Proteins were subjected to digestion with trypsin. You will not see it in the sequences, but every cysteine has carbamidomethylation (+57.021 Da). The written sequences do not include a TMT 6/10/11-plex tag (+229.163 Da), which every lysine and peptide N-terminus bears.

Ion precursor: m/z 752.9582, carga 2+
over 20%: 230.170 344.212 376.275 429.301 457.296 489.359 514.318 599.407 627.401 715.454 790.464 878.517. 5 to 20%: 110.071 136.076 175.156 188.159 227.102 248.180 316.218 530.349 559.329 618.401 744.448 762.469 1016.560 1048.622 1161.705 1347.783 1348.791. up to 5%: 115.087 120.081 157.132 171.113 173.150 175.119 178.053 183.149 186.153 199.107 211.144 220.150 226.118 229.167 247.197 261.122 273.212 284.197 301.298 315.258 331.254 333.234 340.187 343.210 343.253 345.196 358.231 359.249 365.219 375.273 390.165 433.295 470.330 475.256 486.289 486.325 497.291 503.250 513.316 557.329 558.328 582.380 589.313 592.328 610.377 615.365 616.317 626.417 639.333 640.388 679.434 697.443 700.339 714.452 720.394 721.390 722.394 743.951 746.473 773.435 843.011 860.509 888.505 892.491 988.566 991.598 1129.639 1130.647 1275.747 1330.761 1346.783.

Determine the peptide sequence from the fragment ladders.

Since the precursor at m/z 752.9582 has charge 2+, its neutral mass is 1503.902 Da.

From a start of water plus a proton (19.018), the y ions read from the C-terminal end:
y1 376.275: +357.257 = K(+229.16)
y2 489.359: +113.084 = L/I
y3 618.401: +129.042 = E
y4 715.454: +97.053 = P
y5 878.517: +163.063 = Y
y6 991.598: +113.081 = L/I
y7 1048.622: +57.024 = G
y8 1161.705: +113.083 = L/I
Step from the final y ion to the whole peptide (MH+): 343.20 = N with the terminal +229.16

b-ion series, N-terminus onward, starting at 1.007 (a proton):
b1 344.212: +343.205 = N with the terminal +229.16
b2 457.296: +113.084 = L/I
b3 514.318: +57.022 = G
b4 627.401: +113.083 = L/I
b5 790.464: +163.063 = Y
b7 1016.560: +226.096 = a gap consistent with E + P
b8 1129.639: +113.079 = L/I
Delta mass, final b ion to full peptide (MH+ minus water): 357.26 = K(+229.16)

Peptide: NIGIYPEIK | calculated mass: 1503.907 Da. Caveat: nothing in these steps tells L from I.

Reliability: 99%
Explained peaks: y4 715.454 | tag ion 230.170 | b1 344.212 | b3 514.318 | b4 627.401 | y1 376.275 | b5 790.464 | y5 878.517 | y2 489.359 | a2 429.301 | b2 457.296 | a4 599.407 | y7 1048.622 | a1 316.218 | a5 762.469 | b7 1016.560 | parent-17(2+) 744.448 | Y immonium 136.076 | y3 618.401 | int(PE) 227.102 | y8 1161.705 | int(PEI) 340.187 | int(YPE) 390.165 | y6 991.598 | b4-17 610.377 | parent-18(2+) 743.951 | int(PE-28) 199.107 | y4-18 697.443 | a7 988.566 | int(IGI) 284.197 | y1-17 359.249 | b8 M+1 1130.647 | b8 1129.639 | b3-17 497.291 | int(YP) 261.122 | a3 486.325 | b5-17 773.435 | y4(2+) 358.231 | int(IG) 171.113 | y5-18 860.509 | int(IYPE) 503.250